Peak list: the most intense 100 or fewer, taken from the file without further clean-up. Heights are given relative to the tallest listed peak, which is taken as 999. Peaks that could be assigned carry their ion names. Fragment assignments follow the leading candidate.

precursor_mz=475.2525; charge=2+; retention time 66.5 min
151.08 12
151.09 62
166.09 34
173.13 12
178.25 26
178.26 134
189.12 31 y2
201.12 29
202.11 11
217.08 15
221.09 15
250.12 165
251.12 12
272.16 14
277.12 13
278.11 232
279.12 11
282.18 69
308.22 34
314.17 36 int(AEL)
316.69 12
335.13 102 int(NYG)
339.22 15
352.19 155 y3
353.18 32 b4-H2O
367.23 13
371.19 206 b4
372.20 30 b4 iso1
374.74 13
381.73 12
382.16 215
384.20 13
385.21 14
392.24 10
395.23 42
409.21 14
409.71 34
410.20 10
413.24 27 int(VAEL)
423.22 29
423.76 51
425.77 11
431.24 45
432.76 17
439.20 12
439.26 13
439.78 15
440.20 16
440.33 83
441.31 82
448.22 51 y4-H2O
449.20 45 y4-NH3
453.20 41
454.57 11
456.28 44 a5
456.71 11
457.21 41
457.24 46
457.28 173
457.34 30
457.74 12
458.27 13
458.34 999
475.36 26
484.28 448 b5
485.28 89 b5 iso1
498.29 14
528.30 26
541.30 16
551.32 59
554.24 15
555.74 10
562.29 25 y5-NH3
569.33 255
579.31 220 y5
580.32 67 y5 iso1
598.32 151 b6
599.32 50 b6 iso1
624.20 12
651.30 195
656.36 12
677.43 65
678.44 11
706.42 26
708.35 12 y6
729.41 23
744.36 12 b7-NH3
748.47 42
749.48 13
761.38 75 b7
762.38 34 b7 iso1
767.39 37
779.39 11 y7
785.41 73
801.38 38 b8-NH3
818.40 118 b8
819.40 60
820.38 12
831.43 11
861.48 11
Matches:
* AVAELNYGL (firm)
Chemical formula: C43H68N10O14; Error: -1.3 ppm; Bond coverage: 7 of 8; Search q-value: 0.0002; Source protein: Transcriptional regulator QRICH1 (QRICH1, Q2TAL8); Residues: 520-528; Measured neutral mass: 948.490 Da; Stretches of unproven order: A1-V2

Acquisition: Species: Homo sapiens. Tissue lysed in CHAPS buffer; HLA-I (W6/32) and HLA-II (Tü39/L243) immunoaffinity purification, TFA elution, ultrafiltration; some ZipTip C18 desalted, others direct injection; label-free DDA on Orbitrap Fusion Lumos. Conditions of this sample: material: brain tumor tissue; clinical group: medulloblastoma; extract: HLA class I immunoprecipitation (W6/32). Digestion enzyme: none used. Measured on Orbitrap Fusion Lumos (CID).